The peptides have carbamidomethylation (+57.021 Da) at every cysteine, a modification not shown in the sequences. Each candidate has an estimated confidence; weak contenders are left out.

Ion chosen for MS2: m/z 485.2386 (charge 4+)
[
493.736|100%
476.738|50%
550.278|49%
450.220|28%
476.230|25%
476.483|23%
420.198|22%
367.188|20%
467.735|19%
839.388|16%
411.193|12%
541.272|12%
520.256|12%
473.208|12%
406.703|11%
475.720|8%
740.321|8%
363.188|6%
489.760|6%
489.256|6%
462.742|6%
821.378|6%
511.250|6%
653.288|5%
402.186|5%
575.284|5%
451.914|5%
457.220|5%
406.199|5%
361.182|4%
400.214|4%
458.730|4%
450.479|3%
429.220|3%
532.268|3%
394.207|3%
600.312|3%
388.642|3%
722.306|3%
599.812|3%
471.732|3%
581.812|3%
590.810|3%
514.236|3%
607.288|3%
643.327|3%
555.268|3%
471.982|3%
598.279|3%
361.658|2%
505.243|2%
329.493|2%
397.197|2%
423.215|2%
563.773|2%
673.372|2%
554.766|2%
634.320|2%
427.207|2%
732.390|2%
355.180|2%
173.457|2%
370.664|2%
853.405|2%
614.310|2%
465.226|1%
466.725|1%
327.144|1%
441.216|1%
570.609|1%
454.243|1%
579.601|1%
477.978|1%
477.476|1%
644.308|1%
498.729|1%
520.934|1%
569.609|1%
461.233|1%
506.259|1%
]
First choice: VDHETASVLSSSGTHSAPR, probability 0.90
Mods: none | Formula: C79H128N26O31 | Error: +0.7 ppm | Cleavages seen: 8 of 18 | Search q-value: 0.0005 | Protein match: Adenomatous polyposis coli protein (Apc, Q61315) | Residues: 282-300 | Measured neutral mass: 1936.925 Da | Order not fixed by the main ion series: V1-D2, H3-A6, G13-R19
Ion assignments: 363.188 = y7²⁺, 406.703 = y8²⁺, 450.220 = y9²⁺, 493.736 = y10²⁺, 329.493 = y10³⁺, 550.278 = y11²⁺, 367.188 = y11³⁺, 599.812 = y12²⁺, 400.214 = y12³⁺, 643.327 = y13²⁺, 429.220 = y13³⁺, 575.284 = y17³⁺, 653.288 = b6, 327.144 = b6²⁺, 740.321 = b7, 370.664 = b7²⁺, 839.388 = b8, 420.198 = b8²⁺, 476.738 = b9²⁺, 520.256 = b10²⁺, 563.773 = b11²⁺, 607.288 = b12²⁺, 441.216 = y9-H2O²⁺, 541.272 = y11-H2O²⁺, 590.810 = y12-H2O²⁺, 634.320 = y13-H2O²⁺, 722.306 = b7-H2O, 361.658 = b7-H2O²⁺, 821.378 = b8-H2O, 411.193 = b8-H2O²⁺, 467.735 = b9-H2O²⁺, 511.250 = b10-H2O²⁺, 554.766 = b11-H2O²⁺, 598.279 = b12-H2O²⁺, 555.268 = b11-H2O²⁺ iso1, 600.312 = y12²⁺ iso1

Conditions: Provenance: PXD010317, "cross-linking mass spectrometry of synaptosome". Sample species: Mus musculus. Experimental condition: run type: fraction series; strain: C57BL/6; material: hippocampus; extract: synaptosome fraction; treatment: DSSO cross-linking; fraction: SCX fraction 17. The enzyme used for digestion was trypsin. Fragment spectra were generated by CID and measured on LTQ Orbitrap Elite.